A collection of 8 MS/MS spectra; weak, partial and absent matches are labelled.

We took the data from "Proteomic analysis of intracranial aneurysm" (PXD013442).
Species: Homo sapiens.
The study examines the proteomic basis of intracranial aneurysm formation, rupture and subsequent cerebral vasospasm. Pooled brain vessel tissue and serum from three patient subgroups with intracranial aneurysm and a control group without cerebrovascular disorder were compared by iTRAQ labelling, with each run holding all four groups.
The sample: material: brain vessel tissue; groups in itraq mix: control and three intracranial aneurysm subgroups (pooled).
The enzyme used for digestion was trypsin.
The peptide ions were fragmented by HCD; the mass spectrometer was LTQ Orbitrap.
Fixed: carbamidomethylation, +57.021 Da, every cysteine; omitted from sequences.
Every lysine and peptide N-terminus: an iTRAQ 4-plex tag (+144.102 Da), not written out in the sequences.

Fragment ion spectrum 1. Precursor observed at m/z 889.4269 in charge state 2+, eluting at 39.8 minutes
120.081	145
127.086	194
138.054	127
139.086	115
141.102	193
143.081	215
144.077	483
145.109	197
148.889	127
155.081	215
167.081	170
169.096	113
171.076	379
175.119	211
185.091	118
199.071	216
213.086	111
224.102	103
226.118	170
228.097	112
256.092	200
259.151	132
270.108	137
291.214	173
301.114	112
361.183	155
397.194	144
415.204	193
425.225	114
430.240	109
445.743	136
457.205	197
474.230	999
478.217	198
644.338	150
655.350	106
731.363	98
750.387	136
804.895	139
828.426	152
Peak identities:
y1 +R: 175.119
y4 +TSD: 478.217
b1 +N: 259.151
cleaved tag: 145.109
Ranked matches:
1) NSCPPTSELLGTSDR (confidence 60%)

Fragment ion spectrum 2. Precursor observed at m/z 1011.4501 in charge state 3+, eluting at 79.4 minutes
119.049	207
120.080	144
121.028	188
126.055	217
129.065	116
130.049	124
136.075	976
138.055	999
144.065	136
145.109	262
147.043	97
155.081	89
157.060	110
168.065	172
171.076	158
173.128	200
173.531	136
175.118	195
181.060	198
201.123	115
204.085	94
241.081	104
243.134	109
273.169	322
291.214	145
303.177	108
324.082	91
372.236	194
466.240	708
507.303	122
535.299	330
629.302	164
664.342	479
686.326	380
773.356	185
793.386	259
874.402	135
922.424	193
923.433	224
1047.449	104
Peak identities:
y1 +R: 175.118
y2 +Q: 303.177
y3 +Y: 466.240
y4 +Y: 629.302
y5 +G: 686.326
y6 +S: 773.356
y7 +T: 874.402
b1 +Q: 273.169
b2 +V: 372.236
b3 +Y: 535.299
b4 +E: 664.342
b5 +E: 793.386
b6 +E: 922.424
y19-NH3++: 1047.449
a3: 507.303
SL-CO internal: 173.128
SL internal: 201.123
LE internal: 243.134
Imm-Y: 136.075
cleaved tag: 145.109
b6 iso1: 923.433
Ranked matches:
1) QVYEEEYGSSLEDDVVGDTSGYYQR (confidence 99%)
Theoretical neutral mass: 3031.3329 Da

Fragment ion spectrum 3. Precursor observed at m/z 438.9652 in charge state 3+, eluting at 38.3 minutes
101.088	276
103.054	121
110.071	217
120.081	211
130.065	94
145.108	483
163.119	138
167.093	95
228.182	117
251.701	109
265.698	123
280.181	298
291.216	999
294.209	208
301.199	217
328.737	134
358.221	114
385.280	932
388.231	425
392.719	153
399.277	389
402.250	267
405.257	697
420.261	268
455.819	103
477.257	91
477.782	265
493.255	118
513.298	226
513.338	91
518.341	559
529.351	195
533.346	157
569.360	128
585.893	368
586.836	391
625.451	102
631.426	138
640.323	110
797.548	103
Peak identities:
y1 +K: 291.216
y2 +N: 405.257
y3 +L: 518.341
y4 +L: 631.426
y7++ +KGP: 529.351
b2++ +LK: 265.698
b3++ +G: 294.209
b5 +PL: 797.548
b5++: 399.277
b6++ +L: 455.819
y2-NH3: 388.231
cleaved tag: 145.108
Ranked matches:
1) LKGPLLNK (confidence 99%)
Theoretical neutral mass: 1313.8760 Da

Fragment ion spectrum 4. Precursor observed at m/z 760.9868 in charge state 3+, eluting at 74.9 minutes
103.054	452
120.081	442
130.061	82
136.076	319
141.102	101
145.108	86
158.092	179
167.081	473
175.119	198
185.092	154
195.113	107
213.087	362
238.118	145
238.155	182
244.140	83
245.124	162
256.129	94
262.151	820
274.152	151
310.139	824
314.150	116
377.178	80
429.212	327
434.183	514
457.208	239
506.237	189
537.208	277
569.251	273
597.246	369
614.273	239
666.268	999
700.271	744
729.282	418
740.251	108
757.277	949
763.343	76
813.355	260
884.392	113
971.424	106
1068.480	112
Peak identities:
y1 +R: 175.119
y2 +S: 262.151
y3 +D: 377.178
y4 +C: 537.208
y5 +Y: 700.271
y6 +L: 813.355
y7 +A: 884.392
y8 +S: 971.424
y9 +P: 1068.480
b1 +E: 274.152
b2 +C: 434.183
b3 +Y: 597.246
b4 +C: 757.277
y1-NH3: 158.092
y2-H2O: 244.140
y2-NH3: 245.124
a3: 569.251
a4: 729.282
PS-H2O internal: 167.081
PS internal: 185.092
PP internal: 195.113
PD internal: 213.087
PSA-H2O internal: 238.118
PSA internal: 256.129
PPD internal: 310.139
PPDF internal: 457.208
Imm-F: 120.081
Imm-Y: 136.076
cleaved tag: 145.108
Ranked matches:
1) ECYCPPDFPSALYCDSR (confidence 99%)
Theoretical neutral mass: 2279.9408 Da

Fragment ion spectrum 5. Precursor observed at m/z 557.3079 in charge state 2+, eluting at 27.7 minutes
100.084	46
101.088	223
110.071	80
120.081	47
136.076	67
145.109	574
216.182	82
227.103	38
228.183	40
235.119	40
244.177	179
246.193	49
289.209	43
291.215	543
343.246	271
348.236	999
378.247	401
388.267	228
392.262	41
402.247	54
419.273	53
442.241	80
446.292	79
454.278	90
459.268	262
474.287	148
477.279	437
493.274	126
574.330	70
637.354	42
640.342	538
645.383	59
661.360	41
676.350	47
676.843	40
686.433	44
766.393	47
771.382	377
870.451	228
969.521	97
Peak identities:
y1 +K: 291.215
y2 +G: 348.236
y3 +E: 477.279
y4 +Y: 640.342
y5 +M: 771.382
y6 +V: 870.451
b1 +V: 244.177
b2 +V: 343.246
b3 +M: 474.287
b4 +Y: 637.354
b5 +E: 766.393
y3-H2O: 459.268
a1: 216.182
a3: 446.292
Imm-Y: 136.076
cleaved tag: 145.109
Ranked matches:
1) VVMYEGK (confidence 90%)
Theoretical neutral mass: 1112.6144 Da

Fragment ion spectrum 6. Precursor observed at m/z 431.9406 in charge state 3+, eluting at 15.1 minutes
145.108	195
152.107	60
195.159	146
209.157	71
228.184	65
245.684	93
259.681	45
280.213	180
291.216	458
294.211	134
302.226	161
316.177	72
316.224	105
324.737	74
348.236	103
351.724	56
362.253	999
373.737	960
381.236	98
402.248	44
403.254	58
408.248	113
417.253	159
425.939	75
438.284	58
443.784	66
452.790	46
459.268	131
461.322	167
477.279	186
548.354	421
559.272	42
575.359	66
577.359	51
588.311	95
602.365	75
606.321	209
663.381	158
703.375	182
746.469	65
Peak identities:
y1 +K: 291.216
y2 +A: 362.253
y3 +V: 461.322
y4 +S: 548.354
y5 +D: 663.381
b1++ +K: 209.157
b2++ +T: 259.681
b3++ +L: 316.224
b4 +D: 746.469
b4++: 373.737
b5++ +S: 417.253
b5-H2O++: 408.248
precursor-H2O+++: 425.939
cleaved tag: 145.108
Ranked matches:
1) KTLDSVAK (confidence 99%)
Theoretical neutral mass: 1292.8029 Da

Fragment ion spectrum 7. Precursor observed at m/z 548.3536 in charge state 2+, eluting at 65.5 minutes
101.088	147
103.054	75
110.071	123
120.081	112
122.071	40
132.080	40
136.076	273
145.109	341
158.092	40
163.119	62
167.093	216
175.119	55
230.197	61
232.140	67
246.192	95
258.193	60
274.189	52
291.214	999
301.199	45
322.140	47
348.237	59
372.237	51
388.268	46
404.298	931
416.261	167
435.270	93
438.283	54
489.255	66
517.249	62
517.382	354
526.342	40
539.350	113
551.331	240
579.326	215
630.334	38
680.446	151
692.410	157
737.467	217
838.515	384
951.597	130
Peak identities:
y1 +K: 291.214
y2 +I: 404.298
y3 +I: 517.382
y4 +Y: 680.446
y5 +G: 737.467
y6 +T: 838.515
b1 +I: 258.193
b3 +TG: 416.261
b4 +Y: 579.326
b5 +I: 692.410
y1-NH3: 274.189
a1: 230.197
a3: 388.268
a4: 551.331
precursor-H2O++: 539.350
TGY internal: 322.140
Imm-Y: 136.076
cleaved tag: 145.109
Ranked matches:
1) ITGYIIK (confidence 99%)
Theoretical neutral mass: 1094.6943 Da

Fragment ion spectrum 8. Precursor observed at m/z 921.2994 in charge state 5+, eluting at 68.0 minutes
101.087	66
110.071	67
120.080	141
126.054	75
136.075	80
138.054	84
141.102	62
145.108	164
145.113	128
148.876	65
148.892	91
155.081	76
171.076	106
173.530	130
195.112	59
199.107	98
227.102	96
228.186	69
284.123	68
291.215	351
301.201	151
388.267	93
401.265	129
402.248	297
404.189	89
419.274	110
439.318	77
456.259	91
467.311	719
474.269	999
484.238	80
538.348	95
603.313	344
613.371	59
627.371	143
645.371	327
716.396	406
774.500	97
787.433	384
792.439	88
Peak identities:
y1 +K: 291.215
y2 +Q: 419.274
y4 +PE: 645.371
y5 +F: 792.439
b3 +LTD: 474.269
b4 +E: 603.313
b5 +L: 716.396
b6 +A: 787.433
b9++ +PPK: 627.371
y2-H2O: 401.265
y2-NH3: 402.248
b3-H2O: 456.259
PP internal: 195.112
PE-CO internal: 199.107
PE internal: 227.102
PEG internal: 284.123
PPK internal: 467.311
APPK internal: 538.348
PPKPPL internal: 774.500
Imm-F: 120.080
Ranked matches:
1) LTDELAPPKPPLPEGEVPPPRPPPPEEKDEEFPEQK (confidence 90%)
Theoretical neutral mass: 4601.4392 Da